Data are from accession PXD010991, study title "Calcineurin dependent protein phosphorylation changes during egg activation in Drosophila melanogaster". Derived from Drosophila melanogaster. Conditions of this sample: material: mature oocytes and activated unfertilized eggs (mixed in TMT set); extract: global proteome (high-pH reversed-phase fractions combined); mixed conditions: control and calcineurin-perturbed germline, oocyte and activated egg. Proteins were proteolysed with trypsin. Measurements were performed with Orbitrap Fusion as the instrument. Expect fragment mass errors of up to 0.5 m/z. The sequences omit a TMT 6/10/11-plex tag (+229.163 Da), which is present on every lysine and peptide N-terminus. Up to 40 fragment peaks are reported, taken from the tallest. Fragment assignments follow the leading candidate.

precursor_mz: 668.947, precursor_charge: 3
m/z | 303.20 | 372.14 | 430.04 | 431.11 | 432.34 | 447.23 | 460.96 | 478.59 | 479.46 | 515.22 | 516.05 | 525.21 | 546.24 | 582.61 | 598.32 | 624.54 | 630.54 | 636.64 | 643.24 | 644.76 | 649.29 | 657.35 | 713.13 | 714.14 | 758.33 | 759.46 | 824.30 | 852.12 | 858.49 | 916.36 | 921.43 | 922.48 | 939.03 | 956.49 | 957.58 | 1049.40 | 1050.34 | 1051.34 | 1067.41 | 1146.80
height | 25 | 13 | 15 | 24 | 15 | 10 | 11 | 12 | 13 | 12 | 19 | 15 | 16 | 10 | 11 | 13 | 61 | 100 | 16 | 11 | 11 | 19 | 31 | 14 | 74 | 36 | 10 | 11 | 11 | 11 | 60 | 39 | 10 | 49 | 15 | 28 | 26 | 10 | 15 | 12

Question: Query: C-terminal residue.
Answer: Arginine (R)

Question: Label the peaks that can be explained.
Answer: 303.20 (y2 +QR); 546.24 (y4 +NE); 713.13 (y5 +S[+79.9663]); 956.49 (y7 +DQ); 478.59 (y7++); 624.54 (y9++ +YQ); 515.22 (b3 +NGN); 643.24 (b4 +Q); 758.33 (b5 +D); 921.43 (b6 +Y); 1049.40 (b7 +Q); 525.21 (b7++); 582.61 (b8++ +D); 852.12 (b12++); 916.36 (b13++ +Q); 824.30 (y6-NH3); 372.14 (y6-H3PO4++); 636.64 (prec-H3PO4+++); 714.14 (y5 isotope); 759.46 (b5 isotope); 922.48 (b6 isotope); 957.58 (y7 isotope)

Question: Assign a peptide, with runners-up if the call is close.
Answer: NGNQDYQDQS[+79.9663]NEQR
Match confidence: 99%

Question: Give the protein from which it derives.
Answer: Vitellogenin-1 (Yp1, P02843), residues 166 to 179.